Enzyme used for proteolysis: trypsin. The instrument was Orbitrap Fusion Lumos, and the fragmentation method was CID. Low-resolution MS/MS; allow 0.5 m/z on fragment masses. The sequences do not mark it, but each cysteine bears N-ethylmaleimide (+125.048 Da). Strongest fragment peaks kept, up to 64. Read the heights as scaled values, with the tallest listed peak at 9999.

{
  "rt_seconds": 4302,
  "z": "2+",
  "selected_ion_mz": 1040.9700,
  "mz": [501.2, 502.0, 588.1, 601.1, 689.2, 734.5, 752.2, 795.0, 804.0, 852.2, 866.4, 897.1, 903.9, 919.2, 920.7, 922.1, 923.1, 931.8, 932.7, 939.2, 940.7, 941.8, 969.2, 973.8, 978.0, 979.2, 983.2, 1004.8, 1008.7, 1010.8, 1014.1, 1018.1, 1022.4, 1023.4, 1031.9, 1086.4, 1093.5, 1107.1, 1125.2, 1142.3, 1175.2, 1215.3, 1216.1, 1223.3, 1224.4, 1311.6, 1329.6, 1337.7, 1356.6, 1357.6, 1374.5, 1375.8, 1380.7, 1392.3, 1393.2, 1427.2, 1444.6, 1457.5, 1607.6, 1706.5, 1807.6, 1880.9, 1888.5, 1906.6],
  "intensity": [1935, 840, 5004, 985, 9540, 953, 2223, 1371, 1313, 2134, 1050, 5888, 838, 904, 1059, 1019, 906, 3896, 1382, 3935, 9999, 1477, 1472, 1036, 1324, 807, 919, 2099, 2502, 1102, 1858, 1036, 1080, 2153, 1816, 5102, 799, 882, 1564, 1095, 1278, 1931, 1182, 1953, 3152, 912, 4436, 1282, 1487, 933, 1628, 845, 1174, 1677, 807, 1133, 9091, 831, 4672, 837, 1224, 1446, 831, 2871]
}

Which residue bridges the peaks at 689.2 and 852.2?
The two peaks differ by 163.0; this matches tyrosine (Y), residue mass 163.1.

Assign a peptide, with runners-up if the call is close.
TVSWYDNEM(ox)SYTSNLVR (0.99)

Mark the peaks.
[(940.7, "y15(2+)"), (689.2, "y6"), (1444.6, "y12"), (897.1, "y14(2+)"), (1086.4, "y9"), (588.1, "y5"), (1607.6, "y13"), (1329.6, "y11"), (939.2, "y8"), (931.8, "y15-H2O(2+)"), (1906.6, "b16"), (752.2, "b6"), (852.2, "y7"), (501.2, "y4"), (1031.9, "parent-H2O(2+)"), (1392.3, "b11"), (1125.2, "b9-NH3"), (1807.6, "b15"), (1142.3, "b9"), (502.0, "y4+i"), (1393.2, "b11+i")]

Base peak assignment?
m/z 940.7: y15(2+), the last 15 residues (SWYDNEMSYTSNLVR), charge 2+.

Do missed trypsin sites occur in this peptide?
No missed cleavages.

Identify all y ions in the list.
y4, y5, y6, y7, y8, y9, y11, y12, y13, y14 and y15.